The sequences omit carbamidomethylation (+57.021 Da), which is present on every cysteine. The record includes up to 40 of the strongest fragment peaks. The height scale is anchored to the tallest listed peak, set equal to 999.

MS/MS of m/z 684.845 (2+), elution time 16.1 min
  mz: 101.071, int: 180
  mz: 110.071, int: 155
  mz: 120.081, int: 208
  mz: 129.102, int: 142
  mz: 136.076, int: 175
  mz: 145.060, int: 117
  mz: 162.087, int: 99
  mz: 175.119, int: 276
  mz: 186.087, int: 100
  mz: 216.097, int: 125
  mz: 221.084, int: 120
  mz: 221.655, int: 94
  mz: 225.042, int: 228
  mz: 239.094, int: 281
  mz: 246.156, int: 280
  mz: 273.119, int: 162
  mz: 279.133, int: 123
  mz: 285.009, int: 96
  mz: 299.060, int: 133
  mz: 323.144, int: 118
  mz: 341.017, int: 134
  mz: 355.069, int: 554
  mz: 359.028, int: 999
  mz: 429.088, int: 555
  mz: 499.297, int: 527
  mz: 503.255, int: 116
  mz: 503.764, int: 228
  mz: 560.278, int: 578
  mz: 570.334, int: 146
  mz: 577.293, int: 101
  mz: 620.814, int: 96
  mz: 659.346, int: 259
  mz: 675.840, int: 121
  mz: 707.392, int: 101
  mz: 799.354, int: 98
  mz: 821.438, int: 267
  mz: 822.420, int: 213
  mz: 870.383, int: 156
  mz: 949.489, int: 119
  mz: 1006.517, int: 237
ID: AGSFGGAGGHAPGVAR
Est. probability: 99%
Close rivals: nothing close
Molecular formula: C58H89N21O18
Monoisotopic mass: 1367.6694 Da
Cleavages seen: 10 of 15
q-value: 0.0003
Protein match: Heterogeneous nuclear ribonucleoprotein M (HNRNPM, P52272)
Position in protein: 635-650
Species: Homo sapiens
Observed mass: 1367.675 Da
Cleavage: one end was not made by the enzyme
Residues whose order the peaks leave open: A1-G2, G6-A7, P12-V14
Peaks accounted for:
m/z 101.071: a2
m/z 110.071: immonium H
m/z 120.081: immonium F
m/z 175.119: y1
m/z 186.087: int. GGA
m/z 216.097: b3
m/z 246.156: y2
m/z 323.144: int. AGGH
m/z 499.297: y5
m/z 503.764: y12++
m/z 570.334: y6
m/z 577.293: y13++
m/z 620.814: y14++
m/z 675.840: prec-H2O++
m/z 707.392: y7
m/z 799.354: b10
m/z 821.438: y9
m/z 870.383: b11
m/z 949.489: y11
m/z 1006.517: y12

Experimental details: The biological material was derived from Homo sapiens. The proteins underwent trypsin digestion. The instrument in this experiment was Q Exactive; ions were fragmented by HCD.